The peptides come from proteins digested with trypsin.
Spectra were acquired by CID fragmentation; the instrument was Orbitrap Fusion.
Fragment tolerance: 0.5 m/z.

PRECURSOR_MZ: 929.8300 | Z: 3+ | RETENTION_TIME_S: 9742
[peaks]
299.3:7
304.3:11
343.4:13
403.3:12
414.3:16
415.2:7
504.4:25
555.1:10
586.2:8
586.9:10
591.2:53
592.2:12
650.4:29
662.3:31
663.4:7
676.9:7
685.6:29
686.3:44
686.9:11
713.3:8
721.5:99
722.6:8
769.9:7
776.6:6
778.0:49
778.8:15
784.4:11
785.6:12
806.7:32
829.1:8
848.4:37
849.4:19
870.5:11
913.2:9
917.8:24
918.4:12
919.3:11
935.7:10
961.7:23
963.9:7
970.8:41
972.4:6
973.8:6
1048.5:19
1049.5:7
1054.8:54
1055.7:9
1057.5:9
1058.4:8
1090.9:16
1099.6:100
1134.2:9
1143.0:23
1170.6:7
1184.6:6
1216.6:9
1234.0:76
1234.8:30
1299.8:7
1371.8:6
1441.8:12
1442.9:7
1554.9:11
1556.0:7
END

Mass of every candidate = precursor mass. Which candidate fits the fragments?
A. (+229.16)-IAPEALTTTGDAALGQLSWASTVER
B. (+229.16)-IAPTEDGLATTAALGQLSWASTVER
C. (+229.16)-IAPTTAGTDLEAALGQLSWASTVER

C, which is (+229.16)-IAPTTAGTDLEAALGQLSWASTVER.

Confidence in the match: 99%
Assignments: 304.3 is y2; 343.4 is b1; 403.3 is y3; 414.3 is b2; 504.4 is y4; 591.2 is y5; 592.2 is y5 iso1; 650.4 is b11++; 662.3 is y6; 663.4 is y6 iso1; 676.9 is b12-H2O++; 686.3 is b12++; 713.3 is b5; 721.5 is b13++; 778.0 is b14++; 784.4 is b6; 806.7 is b15++; 848.4 is y7; 849.4 is y7 iso1; 870.5 is b16++; 918.4 is y8-NH3 or b17-H2O++; 935.7 is y8; 961.7 is b18-H2O++; 970.8 is b18++; 1048.5 is y9; 1049.5 is y9 iso1; 1054.8 is b19-H2O++; 1057.5 is b9; 1143.0 is b21++; 1170.6 is b10; 1216.6 is y11-NH3; 1234.0 is b23-H2O++ or y11; 1299.8 is b11; 1441.8 is b13; 1442.9 is b13 iso1; 1554.9 is b14; 1556.0 is b14 iso1